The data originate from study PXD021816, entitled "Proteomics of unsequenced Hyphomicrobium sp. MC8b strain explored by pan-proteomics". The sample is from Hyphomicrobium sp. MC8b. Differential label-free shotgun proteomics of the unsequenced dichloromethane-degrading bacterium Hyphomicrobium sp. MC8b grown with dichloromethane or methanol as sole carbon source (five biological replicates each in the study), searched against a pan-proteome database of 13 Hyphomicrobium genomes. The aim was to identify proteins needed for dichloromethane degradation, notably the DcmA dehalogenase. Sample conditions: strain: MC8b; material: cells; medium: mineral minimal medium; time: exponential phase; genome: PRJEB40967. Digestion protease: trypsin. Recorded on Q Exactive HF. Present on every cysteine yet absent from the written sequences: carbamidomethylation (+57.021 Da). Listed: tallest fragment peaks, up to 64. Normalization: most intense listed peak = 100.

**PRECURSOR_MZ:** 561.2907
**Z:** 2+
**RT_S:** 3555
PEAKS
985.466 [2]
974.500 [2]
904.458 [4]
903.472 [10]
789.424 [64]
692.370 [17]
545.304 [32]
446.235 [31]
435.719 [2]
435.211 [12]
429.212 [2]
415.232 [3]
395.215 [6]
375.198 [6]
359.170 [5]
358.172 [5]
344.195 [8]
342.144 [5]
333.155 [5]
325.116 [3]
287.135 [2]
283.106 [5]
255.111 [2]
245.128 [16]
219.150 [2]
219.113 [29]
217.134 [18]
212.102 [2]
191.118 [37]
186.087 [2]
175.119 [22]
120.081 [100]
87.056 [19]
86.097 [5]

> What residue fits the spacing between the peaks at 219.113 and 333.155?
They sit 114.042 apart, and that matches asparagine (N) (residue mass 114.043).

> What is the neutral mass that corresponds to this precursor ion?
1120.567 Da = 2 × (m/z − 1.00728).

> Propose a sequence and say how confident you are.
FANPFVAAER (99%)

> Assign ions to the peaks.
175.12 = y1; 375.20 = y3; 446.24 = y4; 545.30 = y5; 692.37 = y6; 789.42 = y7; 395.22 = y7^2; 903.47 = y8; 974.50 = y9; 219.11 = b2; 333.16 = b3; 287.14 = y2-NH3; 358.17 = y3-NH3; 429.21 = y4-NH3; 191.12 = a2; 186.09 = internal AN; 212.10 = internal NP; 217.13 = internal PF-CO; 245.13 = internal PF; 344.20 = internal PFV; 359.17 = internal NPF; 415.23 = internal PFVA; 87.06 = N immonium; 120.08 = F immonium

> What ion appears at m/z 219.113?
m/z 219.113 is assigned as b2, that is, the first 2 residues (FA), charge 1+.

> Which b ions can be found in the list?
b2 and b3.